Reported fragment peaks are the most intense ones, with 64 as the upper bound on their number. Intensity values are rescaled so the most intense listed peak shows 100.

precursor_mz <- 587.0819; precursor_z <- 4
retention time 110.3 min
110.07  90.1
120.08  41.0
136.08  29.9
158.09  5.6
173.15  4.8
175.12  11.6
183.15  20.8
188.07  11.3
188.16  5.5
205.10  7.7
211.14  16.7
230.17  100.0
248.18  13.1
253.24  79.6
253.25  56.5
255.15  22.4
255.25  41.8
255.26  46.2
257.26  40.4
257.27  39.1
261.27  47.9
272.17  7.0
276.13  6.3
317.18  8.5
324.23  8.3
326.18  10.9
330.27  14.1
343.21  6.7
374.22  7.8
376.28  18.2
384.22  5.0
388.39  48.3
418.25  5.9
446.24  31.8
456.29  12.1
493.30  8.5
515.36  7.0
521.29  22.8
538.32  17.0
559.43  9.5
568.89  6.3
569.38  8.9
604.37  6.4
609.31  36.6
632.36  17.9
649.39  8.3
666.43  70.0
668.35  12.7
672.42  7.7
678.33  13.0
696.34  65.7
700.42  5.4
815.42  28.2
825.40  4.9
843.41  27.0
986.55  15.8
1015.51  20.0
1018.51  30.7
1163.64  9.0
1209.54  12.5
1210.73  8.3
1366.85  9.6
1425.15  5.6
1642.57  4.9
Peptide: [+229.1629]-SEYSFHNDK[+229.1629]IPIIAPR
Assignment confidence: 99%
Calculated mass: 2344.2945 Da
Matched intensity: 47%
Bond coverage: 11 of 15
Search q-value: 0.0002
Protein's organism: Mytilus galloprovincialis
Order not shown by the fragments: S1-E2, H6-D8, K9-I10
Annotated peaks:
mz,ion
110.07,Imm-H
120.08,Imm-F
136.08,Imm-Y
158.09,y1-NH3
175.12,y1
230.17,cleaved tag
255.15,y2-NH3
272.17,y2
324.23,int. IPI
326.18,y3-NH3
343.21,y3
418.25,a2
446.24,b2
456.29,y4
568.89,y8++
569.38,y5
609.31,b3
666.43,y6
668.35,a4
678.33,b4-H2O
696.34,b4
700.42,int. NDK[+229.1629]I
815.42,a5
825.40,b5-H2O
843.41,b5
1209.54,b8

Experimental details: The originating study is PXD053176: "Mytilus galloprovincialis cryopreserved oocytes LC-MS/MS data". The sample analysed here came from Mytilus galloprovincialis. Sample conditions: material: oocytes; multiplexed conditions: seawater control, DMSO 1.5 M, ethylene glycol 1.5 M, each cryoprotectant with flash freezing or monitored slow freezing; fraction: 6. Enzyme used for proteolysis: trypsin. Spectra from LTQ Orbitrap Elite.